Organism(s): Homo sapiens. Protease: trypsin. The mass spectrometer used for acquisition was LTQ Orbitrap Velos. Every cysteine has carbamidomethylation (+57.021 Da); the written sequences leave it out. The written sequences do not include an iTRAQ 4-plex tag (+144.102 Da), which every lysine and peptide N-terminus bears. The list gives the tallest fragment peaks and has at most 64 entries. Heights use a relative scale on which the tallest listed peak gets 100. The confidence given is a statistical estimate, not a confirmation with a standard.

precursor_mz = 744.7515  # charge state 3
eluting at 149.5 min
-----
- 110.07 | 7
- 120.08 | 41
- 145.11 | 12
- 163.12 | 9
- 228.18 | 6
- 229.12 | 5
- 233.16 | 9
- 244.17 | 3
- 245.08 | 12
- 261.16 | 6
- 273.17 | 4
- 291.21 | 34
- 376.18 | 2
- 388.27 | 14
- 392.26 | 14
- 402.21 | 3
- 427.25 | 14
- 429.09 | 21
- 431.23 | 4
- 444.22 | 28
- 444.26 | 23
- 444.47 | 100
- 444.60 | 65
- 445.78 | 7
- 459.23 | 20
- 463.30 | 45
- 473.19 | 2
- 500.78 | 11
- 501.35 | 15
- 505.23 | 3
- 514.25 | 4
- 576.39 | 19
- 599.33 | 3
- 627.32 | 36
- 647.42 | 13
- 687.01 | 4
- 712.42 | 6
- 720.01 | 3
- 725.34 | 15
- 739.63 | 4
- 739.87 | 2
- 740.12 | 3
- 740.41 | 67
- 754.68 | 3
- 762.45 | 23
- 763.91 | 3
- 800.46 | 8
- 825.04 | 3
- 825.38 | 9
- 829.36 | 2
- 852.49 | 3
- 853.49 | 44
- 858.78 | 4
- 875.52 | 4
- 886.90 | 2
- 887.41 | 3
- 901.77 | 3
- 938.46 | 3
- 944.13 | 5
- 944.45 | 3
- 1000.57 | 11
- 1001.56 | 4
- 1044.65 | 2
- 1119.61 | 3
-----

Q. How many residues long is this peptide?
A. Residue count: 18.

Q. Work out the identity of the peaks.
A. {"291.21": "y1 +K", "392.26": "y2 +T", "463.30": "y3 +A", "576.39": "y4 +I", "647.42": "y5 +A", "762.45": "y6 +D", "875.52": "y7 +I", "1119.61": "y9 +DE", "459.23": "b3 +ENA", "627.32": "b5 +PA", "740.41": "b6 +I", "853.49": "b7 +I", "1000.57": "b8 +F", "431.23": "a3", "599.33": "a5", "229.12": "ID internal", "233.16": "IF-CO internal", "245.08": "DE internal", "261.16": "IF internal", "473.19": "DEID internal", "505.23": "FIDE internal", "120.08": "immonium F", "145.11": "intact tag"}

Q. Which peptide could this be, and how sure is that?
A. ENAPAIIFIDEIDAIATK, 0.99

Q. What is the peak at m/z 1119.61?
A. The ion observed at m/z 1119.61 is y9. It represents the last 9 residues (DEIDAIATK), charge 1+.

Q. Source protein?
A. 26S proteasome regulatory subunit 6B (PSMC4, P43686), residues 256 to 273.